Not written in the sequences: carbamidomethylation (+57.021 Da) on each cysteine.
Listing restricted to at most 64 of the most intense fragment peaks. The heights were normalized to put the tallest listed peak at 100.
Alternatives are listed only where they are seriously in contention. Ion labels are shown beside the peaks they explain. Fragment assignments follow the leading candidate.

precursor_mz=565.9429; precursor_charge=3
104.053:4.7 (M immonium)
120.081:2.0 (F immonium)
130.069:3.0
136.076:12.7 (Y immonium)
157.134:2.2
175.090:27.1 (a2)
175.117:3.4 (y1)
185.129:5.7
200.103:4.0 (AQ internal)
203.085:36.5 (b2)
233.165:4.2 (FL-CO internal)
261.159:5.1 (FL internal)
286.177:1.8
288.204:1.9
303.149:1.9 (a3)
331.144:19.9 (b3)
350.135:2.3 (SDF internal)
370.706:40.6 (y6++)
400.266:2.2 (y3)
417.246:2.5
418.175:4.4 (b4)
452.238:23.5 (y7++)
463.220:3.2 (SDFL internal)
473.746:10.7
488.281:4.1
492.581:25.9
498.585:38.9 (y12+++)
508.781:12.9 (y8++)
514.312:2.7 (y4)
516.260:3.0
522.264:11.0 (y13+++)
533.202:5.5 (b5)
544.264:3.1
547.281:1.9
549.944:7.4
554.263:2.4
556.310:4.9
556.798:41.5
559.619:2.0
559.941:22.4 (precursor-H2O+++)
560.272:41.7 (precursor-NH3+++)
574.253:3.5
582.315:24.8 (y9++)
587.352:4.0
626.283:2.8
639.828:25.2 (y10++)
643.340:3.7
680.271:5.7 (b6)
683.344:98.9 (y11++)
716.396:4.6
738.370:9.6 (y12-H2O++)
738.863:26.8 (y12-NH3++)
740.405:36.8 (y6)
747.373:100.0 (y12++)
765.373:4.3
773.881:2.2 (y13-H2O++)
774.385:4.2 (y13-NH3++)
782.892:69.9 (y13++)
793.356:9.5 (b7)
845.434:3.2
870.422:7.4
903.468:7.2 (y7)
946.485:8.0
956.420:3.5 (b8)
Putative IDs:
1) MAQSDFLYPENPKR - near certain
Mods: none; Error: -1.0 ppm; Matched intensity: 82%

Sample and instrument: The sample: run type: standard. Fragmentation method: HCD. The sample consists of synthetic peptides.